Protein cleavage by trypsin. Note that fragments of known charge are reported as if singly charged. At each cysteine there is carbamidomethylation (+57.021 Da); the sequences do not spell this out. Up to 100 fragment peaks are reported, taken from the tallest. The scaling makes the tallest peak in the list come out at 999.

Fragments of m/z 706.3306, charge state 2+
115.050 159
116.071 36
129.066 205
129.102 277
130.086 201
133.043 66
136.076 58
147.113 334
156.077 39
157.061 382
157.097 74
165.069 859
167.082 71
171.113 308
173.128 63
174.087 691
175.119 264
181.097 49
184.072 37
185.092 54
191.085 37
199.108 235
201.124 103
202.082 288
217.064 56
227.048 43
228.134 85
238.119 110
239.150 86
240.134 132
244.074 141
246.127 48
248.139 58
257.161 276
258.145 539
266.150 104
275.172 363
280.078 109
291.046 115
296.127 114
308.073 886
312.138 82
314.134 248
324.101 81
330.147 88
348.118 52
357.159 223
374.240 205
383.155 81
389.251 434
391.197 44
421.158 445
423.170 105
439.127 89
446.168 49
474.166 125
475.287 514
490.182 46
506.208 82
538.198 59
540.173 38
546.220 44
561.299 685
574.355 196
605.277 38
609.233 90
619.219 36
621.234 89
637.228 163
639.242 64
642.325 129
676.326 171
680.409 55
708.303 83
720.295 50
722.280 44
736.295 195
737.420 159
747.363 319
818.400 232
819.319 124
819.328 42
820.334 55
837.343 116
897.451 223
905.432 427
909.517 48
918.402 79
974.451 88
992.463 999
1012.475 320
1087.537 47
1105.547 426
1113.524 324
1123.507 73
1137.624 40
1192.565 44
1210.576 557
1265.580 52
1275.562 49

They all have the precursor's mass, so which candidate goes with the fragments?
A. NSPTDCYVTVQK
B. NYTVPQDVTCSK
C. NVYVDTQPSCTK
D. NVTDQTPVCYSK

The answer is A, NSPTDCYVTVQK. In terms of matched b and y ions, the counts are 11 for A, 1 for B, 1 for C and 1 for D.

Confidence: very strong, 99%
Fragment assignments: 174.087 -> a2, 1210.576 -> y10, 258.145 -> y2-NH3, 475.287 -> y4, 275.172 -> y2, 147.113 -> y1, 1113.524 -> y9, 1012.475 -> y8, 202.082 -> b2, 129.102 -> y1-H2O, 257.161 -> y2-H2O, 314.134 -> int(PTD), 897.451 -> y7, 374.240 -> y3, 130.086 -> y1-NH3, 574.355 -> y5, 736.295 -> int(PTDCYV), 637.228 -> int(PTDCY), 737.420 -> y6, 474.166 -> int(PTDC), 423.170 -> int(CYV), 439.127 -> int(DCY), 383.155 -> b4-NH3, 133.043 -> imm C(cam), 538.198 -> int(DCYV), 136.076 -> imm Y, 1192.565 -> y10-H2O, 540.173 -> int(TDCY), 184.072 -> b2-H2O